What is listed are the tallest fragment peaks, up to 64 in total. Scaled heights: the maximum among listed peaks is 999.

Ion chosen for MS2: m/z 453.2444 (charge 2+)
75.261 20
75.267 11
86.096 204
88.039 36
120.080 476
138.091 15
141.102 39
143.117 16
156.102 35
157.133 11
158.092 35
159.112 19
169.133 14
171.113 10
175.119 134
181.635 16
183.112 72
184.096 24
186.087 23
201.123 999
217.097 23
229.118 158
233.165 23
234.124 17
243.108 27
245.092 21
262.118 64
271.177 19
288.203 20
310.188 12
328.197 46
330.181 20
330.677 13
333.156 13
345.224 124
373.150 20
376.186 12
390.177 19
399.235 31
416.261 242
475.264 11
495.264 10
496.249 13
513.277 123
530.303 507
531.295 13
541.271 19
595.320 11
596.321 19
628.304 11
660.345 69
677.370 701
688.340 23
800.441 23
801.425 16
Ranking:
#1 DLFNQLR	99%
Calculated monoisotopic mass: 904.4767 Da | Mass error: -2.7 ppm | Explained intensity: 83% | Backbone bonds with an ion: 5 of 6 | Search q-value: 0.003 | Measured neutral mass: 904.474 Da | Termini: one end was not made by the enzyme
Matched peaks:
| m/z | ion |
|---|---|
| 86.096 | Imm-L/I |
| 88.039 | a1 |
| 120.080 | Imm-F |
| 158.092 | y1-NH3 |
| 175.119 | y1 |
| 201.123 | a2 |
| 229.118 | b2 |
| 234.124 | int. FN-CO |
| 243.108 | int. NQ |
| 262.118 | int. FN |
| 271.177 | y2-NH3 |
| 288.203 | y2 |
| 330.677 | y5-NH3^2+ |
| 376.186 | b3 |
| 390.177 | int. FNQ |
| 399.235 | y3-NH3 |
| 416.261 | y3 |
| 513.277 | y4-NH3 |
| 530.303 | y4 |
| 660.345 | y5-NH3 |
| 677.370 | y5 |

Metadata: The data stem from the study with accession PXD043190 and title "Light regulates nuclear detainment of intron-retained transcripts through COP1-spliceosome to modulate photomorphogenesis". The biological material was derived from Arabidopsis thaliana. Sample conditions: genotype: DCS2 overexpression (YFP tag); treatment: immunoprecipitation bait DCS2 (YFP tag). Protease for the digest: trypsin. Which instrument and fragmentation? Orbitrap Fusion and HCD.